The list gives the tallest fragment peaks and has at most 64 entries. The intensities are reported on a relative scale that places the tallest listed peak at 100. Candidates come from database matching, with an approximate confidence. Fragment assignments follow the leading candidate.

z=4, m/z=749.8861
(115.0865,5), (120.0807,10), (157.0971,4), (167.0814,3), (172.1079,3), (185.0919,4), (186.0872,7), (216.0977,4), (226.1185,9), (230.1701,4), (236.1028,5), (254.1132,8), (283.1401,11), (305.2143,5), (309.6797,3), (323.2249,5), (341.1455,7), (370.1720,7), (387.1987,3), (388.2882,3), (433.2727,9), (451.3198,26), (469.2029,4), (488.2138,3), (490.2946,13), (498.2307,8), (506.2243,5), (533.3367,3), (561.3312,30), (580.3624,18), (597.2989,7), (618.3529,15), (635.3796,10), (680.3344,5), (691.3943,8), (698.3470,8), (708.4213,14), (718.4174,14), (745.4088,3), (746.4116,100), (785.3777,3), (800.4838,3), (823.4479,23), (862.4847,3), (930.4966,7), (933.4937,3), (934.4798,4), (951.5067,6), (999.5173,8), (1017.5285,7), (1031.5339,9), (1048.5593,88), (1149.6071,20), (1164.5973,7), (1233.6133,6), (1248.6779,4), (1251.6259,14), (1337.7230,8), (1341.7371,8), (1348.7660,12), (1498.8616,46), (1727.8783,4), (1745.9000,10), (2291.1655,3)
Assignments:
- 451.3198: y1+ +K(+304.21)
- 580.3624: y2+ +E
- 708.4213: y3+ +Q
- 823.4479: y4+ +D
- 951.5067: y5+ +Q
- 1048.5593: y6+ +P
- 1149.6071: y7+ +T
- 1248.6779: y8+ +V
- 1745.9000: y13+
- 433.2727: b1+ +(+304.21)-Q
- 490.2946: b2+ +G
- 561.3312: b3+ +A
- 618.3529: b4+ +G
- 746.4116: b5+ +Q
- 930.4966: b7+ +PS
- 1017.5285: b8+ +S
- 1164.5973: b9+ +F
- 1251.6259: b10+ +S
- 691.3943: y3-NH3+
- 933.4937: y5-H2O+
- 934.4798: y5-NH3+
- 1031.5339: y6-NH3+
- 1727.8783: y13-H2O+
- 999.5173: b8-H2O+
- 1233.6133: b10-H2O+
- 533.3367: a3+
- 718.4174: a5+
- 157.0971: PS-CO internal
- 167.0814: PS-H2O internal
- 185.0919: PS internal
- 186.0872: GQ internal
- 216.0977: QS internal
- 226.1185: QP internal
- 283.1401: GQP internal
- 341.1455: PQD internal
- 370.1720: GQPS internal
- 469.2029: PQDQ internal
- 498.2307: PGQSQ internal
- 506.2243: PSSFS internal
- 597.2989: PGQSQV internal
- 120.0807: immonium F
- 305.2143: tag ion
Matches:
1. (+304.21)-QGAGQPSSFSPGQSQVTPQDQEK(+304.21)	almost certain
Mods: a TMTpro tag on the N-terminus and a TMTpro tag on K23; Chemical formula: C115[13C]14H204N32[15N]4O45; Calculated mass: 2995.5132 Da; Bond coverage: 17 of 22; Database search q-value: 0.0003; Organism: Rattus norvegicus; Precursor neutral mass: 2995.515 Da

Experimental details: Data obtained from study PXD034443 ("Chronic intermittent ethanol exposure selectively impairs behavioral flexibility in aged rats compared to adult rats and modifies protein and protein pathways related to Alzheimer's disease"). The sample was prepared from Rattus norvegicus. Recorded for this sample: material: hippocampus; time: aged (70 weeks old at start); tmt mix: ethanol gavage and water gavage rats; fraction: 18. For digestion, trypsin was used. Instrument of acquisition: Q Exactive HF.